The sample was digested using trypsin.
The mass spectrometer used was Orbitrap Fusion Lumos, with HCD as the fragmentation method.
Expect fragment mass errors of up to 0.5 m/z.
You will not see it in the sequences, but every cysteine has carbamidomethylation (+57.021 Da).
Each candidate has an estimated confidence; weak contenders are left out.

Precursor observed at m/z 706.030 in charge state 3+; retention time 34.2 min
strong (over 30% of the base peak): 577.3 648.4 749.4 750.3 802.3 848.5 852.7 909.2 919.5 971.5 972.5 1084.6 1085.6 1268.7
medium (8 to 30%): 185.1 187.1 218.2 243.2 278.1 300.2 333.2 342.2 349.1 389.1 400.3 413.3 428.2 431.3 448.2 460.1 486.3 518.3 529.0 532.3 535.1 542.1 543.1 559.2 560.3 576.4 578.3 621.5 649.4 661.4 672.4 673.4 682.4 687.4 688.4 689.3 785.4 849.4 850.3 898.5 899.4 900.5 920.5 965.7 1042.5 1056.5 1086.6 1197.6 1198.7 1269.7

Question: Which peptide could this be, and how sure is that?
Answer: GEILTGREDILAVTAEDDAK (0.99)

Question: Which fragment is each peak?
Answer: 749.4 is y7; 971.5 is b9; 1084.6 is b10; 919.5 is y9; 648.4 is y6; 1085.6 is b10 M+1; 1268.7 is b12; 972.5 is b9 M+1; 848.5 is y8; 909.2 is y17^2+; 852.7 is y16^2+; 750.3 is y7 M+1; 577.3 is y5; 802.3 is y15^2+; 543.1 is b10^2+; 1269.7 is b12 M+1; 1197.6 is b11; 849.4 is y8 M+1; 559.2 is y5-H2O; 218.2 is y2; 448.2 is y4; 920.5 is y9 M+1; 187.1 is b2; 300.2 is b3; 649.4 is y6 M+1; 1198.7 is b11 M+1; 578.3 is y5 M+1; 413.3 is b4; 965.7 is y18^2+; 486.3 is b9^2+ or a5; 560.3 is y5-H2O M+1; 333.2 is y3

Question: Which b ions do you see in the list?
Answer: b2, b3, b4, b9, b10, b11 and b12.

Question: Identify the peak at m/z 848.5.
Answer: Ion y8 is the peak at m/z 848.5: the last 8 residues (VTAEDDAK), charge 1+.